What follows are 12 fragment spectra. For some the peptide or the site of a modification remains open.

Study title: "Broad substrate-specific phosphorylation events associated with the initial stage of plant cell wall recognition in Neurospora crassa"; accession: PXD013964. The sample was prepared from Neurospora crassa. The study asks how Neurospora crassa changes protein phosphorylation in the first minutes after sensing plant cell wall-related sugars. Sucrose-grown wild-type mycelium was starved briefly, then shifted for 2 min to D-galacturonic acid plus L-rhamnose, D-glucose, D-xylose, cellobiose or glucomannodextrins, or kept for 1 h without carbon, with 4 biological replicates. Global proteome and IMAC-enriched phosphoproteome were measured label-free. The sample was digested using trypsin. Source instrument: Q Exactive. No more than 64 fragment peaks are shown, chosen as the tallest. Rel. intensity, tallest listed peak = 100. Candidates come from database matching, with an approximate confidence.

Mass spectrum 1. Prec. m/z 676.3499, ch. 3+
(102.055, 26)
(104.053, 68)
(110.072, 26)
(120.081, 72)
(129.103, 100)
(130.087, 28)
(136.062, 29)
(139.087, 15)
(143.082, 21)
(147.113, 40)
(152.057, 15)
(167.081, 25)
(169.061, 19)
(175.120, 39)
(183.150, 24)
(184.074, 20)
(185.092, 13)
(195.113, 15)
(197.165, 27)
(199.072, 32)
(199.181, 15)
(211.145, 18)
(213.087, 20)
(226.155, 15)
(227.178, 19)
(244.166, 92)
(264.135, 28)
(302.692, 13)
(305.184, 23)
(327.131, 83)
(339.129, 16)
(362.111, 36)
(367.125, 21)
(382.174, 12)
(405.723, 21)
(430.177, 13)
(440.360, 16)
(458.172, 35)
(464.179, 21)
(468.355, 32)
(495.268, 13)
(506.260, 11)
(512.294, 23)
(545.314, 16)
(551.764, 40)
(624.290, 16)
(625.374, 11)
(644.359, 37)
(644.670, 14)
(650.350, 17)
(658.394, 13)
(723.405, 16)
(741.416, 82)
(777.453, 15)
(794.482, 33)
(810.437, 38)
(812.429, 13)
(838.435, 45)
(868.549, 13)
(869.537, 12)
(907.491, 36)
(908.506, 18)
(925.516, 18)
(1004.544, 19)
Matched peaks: 147.11 y1, 305.18 y3, 644.36 y6, 741.42 y7, 551.76 y10^2, 468.36 b4, 794.48 b7, 925.52 b8, 129.10 y1-H2O, 130.09 y1-NH3, 723.41 y7-H2O, 810.44 y8-H3PO4, 405.72 y8-H3PO4^2, 777.45 b7-NH3, 440.36 a4, 327.13 PDN internal, 362.11 PPS(ph) internal, 458.17 PDNM internal, 102.06 E immonium, 104.05 M immonium
ID: KILLPDNMPPS(ph)PPLESAK, probability 90%

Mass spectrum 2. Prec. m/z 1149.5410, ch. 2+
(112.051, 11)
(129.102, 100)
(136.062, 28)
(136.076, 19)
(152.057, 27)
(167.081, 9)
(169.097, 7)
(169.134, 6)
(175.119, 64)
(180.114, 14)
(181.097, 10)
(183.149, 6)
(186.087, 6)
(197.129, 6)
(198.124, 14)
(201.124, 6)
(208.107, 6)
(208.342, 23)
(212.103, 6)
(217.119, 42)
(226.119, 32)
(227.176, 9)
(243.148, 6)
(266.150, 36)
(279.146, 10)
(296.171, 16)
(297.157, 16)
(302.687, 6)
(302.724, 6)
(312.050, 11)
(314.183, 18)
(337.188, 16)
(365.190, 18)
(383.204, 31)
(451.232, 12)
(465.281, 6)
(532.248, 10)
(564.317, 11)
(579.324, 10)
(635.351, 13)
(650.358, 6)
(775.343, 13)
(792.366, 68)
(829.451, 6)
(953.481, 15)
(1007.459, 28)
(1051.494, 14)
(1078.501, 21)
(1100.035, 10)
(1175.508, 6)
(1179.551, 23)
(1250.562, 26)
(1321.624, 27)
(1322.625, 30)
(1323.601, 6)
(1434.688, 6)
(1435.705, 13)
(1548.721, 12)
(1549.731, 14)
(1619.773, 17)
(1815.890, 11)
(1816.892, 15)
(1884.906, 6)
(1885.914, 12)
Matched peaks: 1321.62 y11, 1435.71 y13, 792.37 b7, 1250.56 b12, 129.10 y1-H2O, 775.34 b7-NH3, 1322.63 y11 13C
ID: QIS(ph)INVGAGGSWKWMTGSNPK, probability 55%

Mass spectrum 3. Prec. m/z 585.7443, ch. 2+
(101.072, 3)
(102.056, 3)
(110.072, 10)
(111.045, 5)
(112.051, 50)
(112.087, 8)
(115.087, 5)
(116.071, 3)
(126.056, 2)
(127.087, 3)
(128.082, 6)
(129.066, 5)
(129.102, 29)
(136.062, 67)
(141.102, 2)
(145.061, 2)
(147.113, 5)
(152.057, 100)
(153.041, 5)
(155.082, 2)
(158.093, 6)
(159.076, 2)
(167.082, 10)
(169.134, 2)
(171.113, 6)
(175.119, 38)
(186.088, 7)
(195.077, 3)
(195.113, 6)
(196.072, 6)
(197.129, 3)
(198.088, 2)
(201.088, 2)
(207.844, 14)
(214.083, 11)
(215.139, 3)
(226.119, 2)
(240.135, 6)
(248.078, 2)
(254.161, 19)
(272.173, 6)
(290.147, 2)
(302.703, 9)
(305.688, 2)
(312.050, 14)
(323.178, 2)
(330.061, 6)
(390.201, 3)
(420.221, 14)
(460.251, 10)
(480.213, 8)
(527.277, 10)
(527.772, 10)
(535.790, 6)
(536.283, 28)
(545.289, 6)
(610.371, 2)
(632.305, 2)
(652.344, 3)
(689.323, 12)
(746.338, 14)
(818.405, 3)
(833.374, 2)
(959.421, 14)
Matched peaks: 175.12 y1, 290.15 y2, 460.25 y4, 632.31 y6, 689.32 y7, 746.34 y8, 833.37 y9, 171.11 b2, 158.09 y1-NH3, 959.42 y11-H3PO4, 480.21 y11-H3PO4^2, 240.14 b3-H3PO4, 112.09 R-NH3 immonium
ID: IGS(ph)SGGGDAVDR, probability 95%

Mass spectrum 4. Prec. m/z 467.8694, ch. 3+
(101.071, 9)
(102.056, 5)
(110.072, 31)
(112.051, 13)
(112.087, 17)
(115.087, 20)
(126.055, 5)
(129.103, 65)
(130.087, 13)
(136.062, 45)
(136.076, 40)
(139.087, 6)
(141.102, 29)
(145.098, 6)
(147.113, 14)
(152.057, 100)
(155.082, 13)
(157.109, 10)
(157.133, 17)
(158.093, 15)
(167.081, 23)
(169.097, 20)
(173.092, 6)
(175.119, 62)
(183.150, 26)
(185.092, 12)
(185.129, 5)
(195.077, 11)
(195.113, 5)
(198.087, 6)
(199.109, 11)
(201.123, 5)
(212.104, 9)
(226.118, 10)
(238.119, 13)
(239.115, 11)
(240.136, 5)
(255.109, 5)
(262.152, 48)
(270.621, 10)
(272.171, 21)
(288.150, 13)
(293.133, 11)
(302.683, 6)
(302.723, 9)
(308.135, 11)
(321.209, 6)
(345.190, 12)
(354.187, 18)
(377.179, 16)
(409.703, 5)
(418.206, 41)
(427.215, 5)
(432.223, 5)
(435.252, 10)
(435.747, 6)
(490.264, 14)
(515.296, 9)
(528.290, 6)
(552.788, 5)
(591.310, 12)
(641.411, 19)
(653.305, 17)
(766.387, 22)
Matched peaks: 175.12 y1, 262.15 y2, 377.18 y3, 490.26 y4, 591.31 y5, 288.15 b2, 157.11 y1-H2O, 158.09 y1-NH3, 293.13 b5-H3PO4^2, 101.07 Q immonium, 112.09 R-NH3 immonium
ID: RMNS(ph)NQTLDSR, probability 98%

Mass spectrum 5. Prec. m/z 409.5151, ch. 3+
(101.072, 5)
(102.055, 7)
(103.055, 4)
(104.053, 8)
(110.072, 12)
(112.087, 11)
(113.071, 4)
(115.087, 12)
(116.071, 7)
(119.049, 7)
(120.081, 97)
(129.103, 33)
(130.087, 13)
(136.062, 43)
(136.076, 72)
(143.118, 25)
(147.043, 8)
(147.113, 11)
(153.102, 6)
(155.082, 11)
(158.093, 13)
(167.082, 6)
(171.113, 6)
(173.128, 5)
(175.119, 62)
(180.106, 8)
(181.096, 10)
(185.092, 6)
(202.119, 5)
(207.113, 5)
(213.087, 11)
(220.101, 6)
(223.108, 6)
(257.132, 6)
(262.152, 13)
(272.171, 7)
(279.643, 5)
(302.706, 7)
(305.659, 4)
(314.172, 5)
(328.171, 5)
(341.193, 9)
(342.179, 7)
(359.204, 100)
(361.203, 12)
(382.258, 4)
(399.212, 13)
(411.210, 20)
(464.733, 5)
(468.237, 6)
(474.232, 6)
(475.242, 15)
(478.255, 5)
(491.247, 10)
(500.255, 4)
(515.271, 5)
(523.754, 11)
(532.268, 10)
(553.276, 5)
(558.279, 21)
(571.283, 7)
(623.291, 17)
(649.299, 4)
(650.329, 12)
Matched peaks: 175.12 y1, 262.15 y2, 359.20 y3, 180.11 y3^2, 474.23 y4, 571.28 y5, 361.20 b3, 475.24 b4, 158.09 y1-NH3, 341.19 y3-H2O, 342.18 y3-NH3, 553.28 y5-H2O, 491.25 y9-H3PO4^2, 558.28 b5-H3PO4, 279.64 b5-H3PO4^2, 328.17 b6-H3PO4^2, 167.08 PS-H2O internal, 185.09 PS internal, 213.09 PD internal, 112.09 R-NH3 immonium, 120.08 F immonium
ID: FGRNT(ph)PDPSR, probability 99%

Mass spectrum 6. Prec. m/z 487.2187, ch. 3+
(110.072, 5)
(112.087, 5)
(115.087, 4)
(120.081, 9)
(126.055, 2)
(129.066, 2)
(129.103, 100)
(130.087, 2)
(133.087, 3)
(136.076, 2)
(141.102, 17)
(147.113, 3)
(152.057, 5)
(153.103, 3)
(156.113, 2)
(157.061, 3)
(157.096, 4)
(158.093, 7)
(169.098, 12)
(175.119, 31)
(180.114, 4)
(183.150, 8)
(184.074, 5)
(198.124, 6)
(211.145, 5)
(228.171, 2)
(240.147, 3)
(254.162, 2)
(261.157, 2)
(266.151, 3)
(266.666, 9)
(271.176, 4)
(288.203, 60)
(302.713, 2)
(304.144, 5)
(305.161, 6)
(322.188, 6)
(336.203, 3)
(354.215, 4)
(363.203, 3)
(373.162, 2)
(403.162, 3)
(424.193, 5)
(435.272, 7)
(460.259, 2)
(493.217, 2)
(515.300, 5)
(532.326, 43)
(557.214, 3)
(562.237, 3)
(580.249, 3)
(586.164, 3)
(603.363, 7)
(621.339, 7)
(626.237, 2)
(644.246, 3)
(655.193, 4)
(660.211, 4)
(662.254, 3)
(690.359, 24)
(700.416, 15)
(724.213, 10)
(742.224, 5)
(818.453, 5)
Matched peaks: 175.12 y1, 322.19 y2, 435.27 y3, 532.33 y4, 266.67 y4^2, 603.36 y5, 700.42 y6, 304.14 b2, 586.16 b4, 158.09 y1-NH3, 305.16 y2-NH3, 515.30 y4-NH3, 240.15 b2-CH4SO, 373.16 b3-H3PO4, 655.19 b5-H2O, 662.25 b6-H3PO4, 742.22 b6-H2O, 266.15 PAP internal, 112.09 R-NH3 immonium, 120.08 F immonium
ID: RM(ox)S(ph)DSSPAPLFR, probability 75%; or RM(ox)SDS(ph)SPAPLFR, probability 10%; or RM(ox)SDSS(ph)PAPLFR, probability 10%

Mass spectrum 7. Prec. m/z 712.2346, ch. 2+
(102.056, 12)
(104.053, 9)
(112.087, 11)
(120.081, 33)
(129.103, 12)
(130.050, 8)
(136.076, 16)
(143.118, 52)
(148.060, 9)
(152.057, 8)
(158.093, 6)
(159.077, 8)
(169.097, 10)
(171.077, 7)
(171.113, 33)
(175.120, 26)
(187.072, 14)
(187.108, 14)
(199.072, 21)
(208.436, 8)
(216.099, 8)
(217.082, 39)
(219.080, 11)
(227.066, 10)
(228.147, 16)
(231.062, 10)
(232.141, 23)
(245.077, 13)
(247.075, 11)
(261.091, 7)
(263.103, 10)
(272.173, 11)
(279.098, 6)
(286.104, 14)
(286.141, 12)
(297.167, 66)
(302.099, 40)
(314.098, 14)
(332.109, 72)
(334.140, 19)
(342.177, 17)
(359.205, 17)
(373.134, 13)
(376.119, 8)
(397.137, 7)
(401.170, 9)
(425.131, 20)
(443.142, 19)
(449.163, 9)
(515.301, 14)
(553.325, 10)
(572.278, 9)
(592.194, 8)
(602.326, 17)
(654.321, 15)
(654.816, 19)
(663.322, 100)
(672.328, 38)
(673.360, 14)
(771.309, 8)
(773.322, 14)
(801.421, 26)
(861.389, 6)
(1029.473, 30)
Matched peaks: 148.06 y1, 171.11 b2, 286.14 b3, 401.17 b4, 130.05 y1-H2O, 217.08 y2-H3PO4, 332.11 y3-H3PO4, 592.19 y5-H3PO4, 143.12 a2, 302.10 ADD internal, 334.14 DAF internal, 373.13 ADDA internal, 376.12 DME internal, 102.06 E immonium, 104.05 M immonium, 120.08 F immonium
ID: VADDAFDMEDS(ph)E, probability 99%

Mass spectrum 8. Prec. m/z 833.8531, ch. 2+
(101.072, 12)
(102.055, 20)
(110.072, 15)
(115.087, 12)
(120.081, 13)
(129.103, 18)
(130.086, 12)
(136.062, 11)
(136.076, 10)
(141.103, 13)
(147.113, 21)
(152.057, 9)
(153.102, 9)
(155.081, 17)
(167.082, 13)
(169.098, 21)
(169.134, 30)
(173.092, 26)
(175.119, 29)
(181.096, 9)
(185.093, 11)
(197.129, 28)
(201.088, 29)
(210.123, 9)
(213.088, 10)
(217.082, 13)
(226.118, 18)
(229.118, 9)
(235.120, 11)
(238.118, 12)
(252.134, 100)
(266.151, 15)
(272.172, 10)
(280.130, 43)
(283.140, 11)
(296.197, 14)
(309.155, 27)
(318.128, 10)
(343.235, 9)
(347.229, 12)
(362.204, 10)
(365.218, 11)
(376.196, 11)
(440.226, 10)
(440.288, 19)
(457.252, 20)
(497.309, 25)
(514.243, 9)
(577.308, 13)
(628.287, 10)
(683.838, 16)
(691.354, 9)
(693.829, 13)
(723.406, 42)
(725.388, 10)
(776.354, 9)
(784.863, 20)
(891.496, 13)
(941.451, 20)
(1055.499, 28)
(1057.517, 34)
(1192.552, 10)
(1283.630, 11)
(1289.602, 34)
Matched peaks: 175.12 y1, 457.25 y5, 691.35 y7, 941.45 y9, 1055.50 y10, 1192.55 y11, 1289.60 y12, 693.83 y13^2, 440.23 y5-NH3, 280.13 b3-H3PO4, 514.24 b5-H3PO4, 628.29 b6-H3PO4, 784.86 precursor-H3PO4^2, 283.14 PGGA internal, 110.07 H immonium, 120.08 F immonium, 136.08 Y immonium
ID: (ac)-AS(ph)PPHNSYSFPGGAR, probability 99%

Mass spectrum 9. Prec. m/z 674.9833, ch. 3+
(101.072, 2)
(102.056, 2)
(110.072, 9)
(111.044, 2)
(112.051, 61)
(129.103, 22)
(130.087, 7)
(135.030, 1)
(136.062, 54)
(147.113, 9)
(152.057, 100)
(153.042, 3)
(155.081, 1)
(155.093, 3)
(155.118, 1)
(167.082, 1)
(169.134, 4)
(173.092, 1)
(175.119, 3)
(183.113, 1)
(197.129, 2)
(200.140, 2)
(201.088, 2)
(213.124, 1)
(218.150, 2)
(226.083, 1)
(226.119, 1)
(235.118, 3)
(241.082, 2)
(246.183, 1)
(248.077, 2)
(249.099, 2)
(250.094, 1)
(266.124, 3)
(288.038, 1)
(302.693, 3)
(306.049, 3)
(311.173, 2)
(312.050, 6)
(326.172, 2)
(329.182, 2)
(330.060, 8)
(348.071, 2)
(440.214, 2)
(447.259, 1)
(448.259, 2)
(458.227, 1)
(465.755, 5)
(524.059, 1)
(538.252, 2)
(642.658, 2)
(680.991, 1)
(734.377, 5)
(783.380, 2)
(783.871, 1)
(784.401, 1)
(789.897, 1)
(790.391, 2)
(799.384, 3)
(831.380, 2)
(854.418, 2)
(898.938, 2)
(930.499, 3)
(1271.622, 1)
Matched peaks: 147.11 y1, 246.18 y2, 930.50 y8, 465.76 y8^2, 200.14 b2, 329.18 b3, 458.23 b4, 783.38 b7, 129.10 y1-H2O, 130.09 y1-NH3, 1271.62 y11-H3PO4, 734.38 y13-H3PO4^2, 898.94 y16-H3PO4^2, 183.11 b2-NH3, 311.17 b3-H2O, 440.21 b4-H2O, 538.25 b5-NH3, 101.07 Q immonium, 102.06 E immonium
ID: KAEEPVEET(ph)PQRSESVK, probability 90%

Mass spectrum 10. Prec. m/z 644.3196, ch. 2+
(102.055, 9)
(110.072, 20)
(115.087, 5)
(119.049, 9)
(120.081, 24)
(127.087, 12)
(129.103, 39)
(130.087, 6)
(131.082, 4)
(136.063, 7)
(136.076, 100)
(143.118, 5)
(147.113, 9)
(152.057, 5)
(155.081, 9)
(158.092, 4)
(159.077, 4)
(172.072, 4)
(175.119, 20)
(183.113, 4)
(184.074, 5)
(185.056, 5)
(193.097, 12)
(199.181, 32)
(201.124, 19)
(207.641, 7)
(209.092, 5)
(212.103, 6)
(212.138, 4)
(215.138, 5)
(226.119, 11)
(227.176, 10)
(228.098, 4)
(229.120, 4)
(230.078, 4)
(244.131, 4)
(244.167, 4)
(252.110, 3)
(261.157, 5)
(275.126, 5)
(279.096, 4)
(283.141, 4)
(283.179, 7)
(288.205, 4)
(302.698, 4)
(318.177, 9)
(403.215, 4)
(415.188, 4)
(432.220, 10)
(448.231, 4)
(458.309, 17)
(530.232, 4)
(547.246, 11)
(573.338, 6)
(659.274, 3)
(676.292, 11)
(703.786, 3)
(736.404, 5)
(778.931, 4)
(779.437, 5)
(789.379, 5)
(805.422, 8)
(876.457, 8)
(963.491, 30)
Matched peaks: 175.12 y1, 288.21 y2, 458.31 y4, 573.34 y5, 736.40 y6, 227.18 b2, 158.09 y1-NH3, 805.42 y7-H3PO4, 403.22 y7-H3PO4^2, 876.46 y8-H3PO4, 963.49 y9-H3PO4, 789.38 b8-H3PO4, 199.18 a2, 131.08 SA-CO internal, 159.08 SA internal, 183.11 LS-H2O internal, 201.12 LS internal, 279.10 YD internal, 136.08 Y immonium
ID: ILSAS(ph)YDGLLR, probability 98%

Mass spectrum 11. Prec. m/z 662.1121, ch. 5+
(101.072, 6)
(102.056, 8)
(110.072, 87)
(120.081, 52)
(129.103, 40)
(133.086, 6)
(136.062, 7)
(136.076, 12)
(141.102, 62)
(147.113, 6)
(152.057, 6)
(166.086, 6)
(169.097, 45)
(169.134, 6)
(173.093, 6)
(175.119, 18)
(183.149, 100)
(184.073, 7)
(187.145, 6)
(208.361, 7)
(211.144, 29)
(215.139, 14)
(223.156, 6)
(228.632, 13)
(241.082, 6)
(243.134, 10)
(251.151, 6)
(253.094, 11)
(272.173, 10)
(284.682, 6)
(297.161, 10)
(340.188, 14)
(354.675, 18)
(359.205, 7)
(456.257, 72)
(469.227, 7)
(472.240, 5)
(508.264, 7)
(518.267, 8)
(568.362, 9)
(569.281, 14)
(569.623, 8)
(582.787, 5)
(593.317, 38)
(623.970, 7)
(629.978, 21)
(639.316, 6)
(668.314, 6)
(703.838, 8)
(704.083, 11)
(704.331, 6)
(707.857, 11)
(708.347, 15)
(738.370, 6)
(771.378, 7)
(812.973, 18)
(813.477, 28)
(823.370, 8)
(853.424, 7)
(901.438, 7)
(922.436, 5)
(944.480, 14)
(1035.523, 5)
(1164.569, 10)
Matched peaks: 175.12 y1, 272.17 y2, 359.21 y3, 456.26 y4, 228.63 y4^2, 593.32 y5, 297.16 y5^2, 708.35 y6, 354.68 y6^2, 823.37 y7, 922.44 y8, 1035.52 y9, 518.27 y9^2, 1164.57 y10, 582.79 y10^2, 707.86 y12^2, 472.24 y12^3, 853.42 y15^2, 569.28 y15^3, 169.10 b2, 141.10 a2, 183.15 PI-CO internal, 211.14 PI internal, 215.14 IE-CO internal, 223.16 HI-CO internal, 243.13 IE internal, 251.15 HI internal, 253.09 DH internal, 340.19 PIE internal, 469.23 PIEE internal, 101.07 Q immonium, 102.06 E immonium, 110.07 H immonium
ID: PAPIEEGSNT(ph)PGRQSPGHHIELVDDHPSPR, probability 40%; or PAPIEEGSNTPGRQS(ph)PGHHIELVDDHPSPR, probability 35%; or PAPIEEGS(ph)NTPGRQSPGHHIELVDDHPSPR, probability 15%

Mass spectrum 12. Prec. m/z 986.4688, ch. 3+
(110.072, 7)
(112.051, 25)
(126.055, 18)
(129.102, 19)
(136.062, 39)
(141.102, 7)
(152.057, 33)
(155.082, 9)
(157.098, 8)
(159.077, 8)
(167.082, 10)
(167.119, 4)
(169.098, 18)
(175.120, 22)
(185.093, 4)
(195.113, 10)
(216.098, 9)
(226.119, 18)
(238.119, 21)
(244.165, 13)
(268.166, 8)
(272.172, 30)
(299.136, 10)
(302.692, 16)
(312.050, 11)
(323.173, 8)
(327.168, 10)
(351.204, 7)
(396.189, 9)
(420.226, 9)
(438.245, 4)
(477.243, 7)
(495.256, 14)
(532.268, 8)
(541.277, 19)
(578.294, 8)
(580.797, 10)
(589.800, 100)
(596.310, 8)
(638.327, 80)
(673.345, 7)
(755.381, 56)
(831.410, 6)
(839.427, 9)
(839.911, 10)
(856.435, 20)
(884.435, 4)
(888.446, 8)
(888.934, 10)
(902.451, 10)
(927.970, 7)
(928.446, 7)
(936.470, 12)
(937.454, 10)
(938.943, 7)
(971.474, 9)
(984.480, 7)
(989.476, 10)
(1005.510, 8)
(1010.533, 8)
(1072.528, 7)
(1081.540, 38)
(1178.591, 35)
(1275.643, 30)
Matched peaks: 175.12 y1, 272.17 y2, 755.38 y8, 856.44 y9, 984.48 y10, 1081.54 y11, 541.28 y11^2, 1178.59 y12, 589.80 y12^2, 1275.64 y13, 638.33 y13^2, 159.08 b2, 938.94 b20^2, 532.27 y11-H2O^2, 580.80 y12-H2O^2, 396.19 b5-H3PO4, 495.26 b6-H3PO4, 596.31 b7-H3PO4, 141.10 PA-CO internal, 155.08 PG internal, 157.10 SP-CO internal, 167.08 SP-H2O internal, 167.12 PP-CO internal, 169.10 PA internal, 185.09 SP internal, 195.11 PP internal, 216.10 SQ internal, 226.12 PQ internal, 268.17 PAV internal, 299.14 PGGS internal, 323.17 PPQ internal, 327.17 PQT internal, 420.23 PPPQ internal, 578.29 PPQTPG internal, 110.07 H immonium
ID: TGS(ph)PAVTPGPGHNLSAASPPPQTPGGSQGPR, probability 40%; or TGSPAVT(ph)PGPGHNLSAASPPPQTPGGSQGPR, probability 20%; or TGSPAVTPGPGHNLS(ph)AASPPPQTPGGSQGPR, probability 10%; or TGSPAVTPGPGHNLSAAS(ph)PPPQTPGGSQGPR, probability 10%